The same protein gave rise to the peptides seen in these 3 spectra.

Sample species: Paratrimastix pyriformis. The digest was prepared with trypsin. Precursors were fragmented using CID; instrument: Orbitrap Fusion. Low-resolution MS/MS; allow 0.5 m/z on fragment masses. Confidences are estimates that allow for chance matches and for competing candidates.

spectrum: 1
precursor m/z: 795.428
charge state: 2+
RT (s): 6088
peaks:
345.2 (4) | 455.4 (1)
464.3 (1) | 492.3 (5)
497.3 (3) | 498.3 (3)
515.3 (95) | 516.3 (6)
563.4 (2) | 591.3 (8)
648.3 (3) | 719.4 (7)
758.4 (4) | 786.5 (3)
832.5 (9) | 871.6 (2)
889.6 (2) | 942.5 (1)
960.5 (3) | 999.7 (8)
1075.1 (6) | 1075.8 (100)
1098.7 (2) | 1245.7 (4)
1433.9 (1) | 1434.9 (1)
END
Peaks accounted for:
515.3 y5
758.4 y8
999.7 y11
1098.7 y12
1245.7 y13
345.2 b1
492.3 b2
591.3 b3
648.3 b4
719.4 b5
832.5 b6
889.6 b7
960.5 b8
1075.8 b9
497.3 y5-H2O
498.3 y5-NH3
464.3 a2
563.4 a3
786.5 precursor-H2O^2
516.3 y5 M+1
Hits: {"(+229.16)-DFVGALGADPATAR": 0.99}

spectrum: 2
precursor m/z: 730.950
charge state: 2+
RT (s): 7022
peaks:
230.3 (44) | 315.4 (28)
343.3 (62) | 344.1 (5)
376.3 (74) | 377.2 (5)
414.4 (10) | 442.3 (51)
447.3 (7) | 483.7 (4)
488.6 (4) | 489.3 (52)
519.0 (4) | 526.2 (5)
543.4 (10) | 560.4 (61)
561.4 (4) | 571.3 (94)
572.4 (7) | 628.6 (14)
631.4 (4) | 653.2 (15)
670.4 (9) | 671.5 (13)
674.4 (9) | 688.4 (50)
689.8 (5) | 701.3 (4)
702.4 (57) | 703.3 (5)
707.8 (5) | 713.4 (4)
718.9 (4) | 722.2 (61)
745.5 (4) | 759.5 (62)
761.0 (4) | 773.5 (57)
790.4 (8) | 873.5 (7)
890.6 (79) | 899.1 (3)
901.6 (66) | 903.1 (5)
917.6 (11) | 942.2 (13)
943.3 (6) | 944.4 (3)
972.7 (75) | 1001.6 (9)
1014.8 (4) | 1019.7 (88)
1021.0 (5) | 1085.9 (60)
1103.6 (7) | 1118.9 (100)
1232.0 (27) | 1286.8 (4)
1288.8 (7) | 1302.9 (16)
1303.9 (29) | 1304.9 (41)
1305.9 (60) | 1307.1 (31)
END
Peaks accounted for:
376.3 y1
489.3 y2
560.4 y3
688.4 y4
759.5 y5
890.6 y6
1019.7 y7
1118.9 y8
343.3 b1
442.3 b2
571.3 b3
702.4 b4
773.5 b5
901.6 b6
972.7 b7
1085.9 b8
670.4 y4-H2O
671.5 y4-NH3
1001.6 y7-H2O
315.4 a1
414.4 a2
674.4 a4
745.5 a5
543.4 a3 or y3-NH3
722.2 precursor-H2O^2
377.2 y1 M+1
561.4 y3 M+1
572.4 b3 M+1
703.3 b4 M+1
Hits: {"(+229.16)-LVEMAQALK(+229.16)": 0.99}

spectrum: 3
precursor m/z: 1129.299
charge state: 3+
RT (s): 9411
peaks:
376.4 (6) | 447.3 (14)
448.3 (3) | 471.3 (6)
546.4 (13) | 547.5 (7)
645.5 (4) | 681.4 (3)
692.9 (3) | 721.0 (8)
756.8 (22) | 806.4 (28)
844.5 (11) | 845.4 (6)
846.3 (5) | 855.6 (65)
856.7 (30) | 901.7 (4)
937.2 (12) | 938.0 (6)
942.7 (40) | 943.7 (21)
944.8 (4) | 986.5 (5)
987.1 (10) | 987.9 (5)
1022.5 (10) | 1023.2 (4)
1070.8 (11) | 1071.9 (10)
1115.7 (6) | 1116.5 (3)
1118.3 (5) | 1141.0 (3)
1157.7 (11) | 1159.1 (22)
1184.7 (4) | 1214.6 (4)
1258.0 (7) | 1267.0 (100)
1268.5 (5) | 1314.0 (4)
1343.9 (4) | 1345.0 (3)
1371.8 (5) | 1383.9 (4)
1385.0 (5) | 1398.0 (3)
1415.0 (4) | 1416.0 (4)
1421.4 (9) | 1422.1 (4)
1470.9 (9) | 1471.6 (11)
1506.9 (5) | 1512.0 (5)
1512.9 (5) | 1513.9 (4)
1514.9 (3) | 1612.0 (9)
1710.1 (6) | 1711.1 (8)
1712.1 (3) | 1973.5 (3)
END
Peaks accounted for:
376.4 y1
447.3 y2
546.4 y3
645.5 y4
855.6 y6
942.7 y7
1070.8 y8
1157.7 y9
1343.9 y11
471.3 b2
681.4 b4
844.5 b5
901.7 b6
1184.7 b9
1383.9 b12
721.0 b13^2
1512.0 b14
806.4 b15^2
1710.1 b16
937.2 b17^2
986.5 b18^2
1022.5 b19^2
1159.1 y22^2 or b22^2
448.3 y2 M+1
547.5 y3 M+1
845.4 b5 M+1
856.7 y6 M+1
943.7 y7 M+1
1071.9 y8 M+1
1345.0 y11 M+1
1512.9 b14 M+1
Hits: {"(+229.16)-LQPLYGPADGAAGAVVYVADASQSPIVVAK(+229.16)": 0.99}

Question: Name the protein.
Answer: Methionine synthase (PAPYR_5128, A0ABQ8UIL1).

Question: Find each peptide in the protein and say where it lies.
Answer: DFVGALGADPATAR (445-458), LVEMAQALK (643-651), LQPLYGPADGAAGAVVYVADASQSPIVVAK (858-887).

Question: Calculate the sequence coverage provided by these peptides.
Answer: 53 of 1103 residues, which is 5%.